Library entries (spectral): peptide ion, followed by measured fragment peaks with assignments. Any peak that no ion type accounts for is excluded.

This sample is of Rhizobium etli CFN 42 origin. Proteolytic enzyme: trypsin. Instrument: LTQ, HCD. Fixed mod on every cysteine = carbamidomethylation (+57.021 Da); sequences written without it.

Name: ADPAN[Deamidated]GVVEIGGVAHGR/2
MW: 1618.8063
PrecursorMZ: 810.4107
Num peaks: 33
110.07 18 H immonium
141.10 5 internal-PA-CO
169.10 7 internal-PA
175.12 16 y1+
232.14 15 y2+
284.12 40 b3+
341.15 14 internal-PAN[Deamidated]G
355.16 4 b4+
369.20 8 y3+
440.24 5 y4+
470.19 4 b5+
527.21 10 b6+
539.28 7 internal-PAN[Deamidated]GVV
575.82 6 y12++
596.33 11 y6+
598.29 4 a7+
608.27 4 b7-H2O+
626.28 25 b7+
633.34 6 y13++
653.35 57 y7+
708.37 5 y15-H2O++
717.38 42 y15++
725.35 7 b8+
766.43 29 y8+
801.41 5 parent-H2O++
854.39 6 b9+
895.48 58 y9+
994.54 100 y10+
1093.61 15 y11+
1150.63 41 y12+
1265.66 28 y13+
1336.70 10 y14+
1433.74 4 y15+
Probability correct: 0.99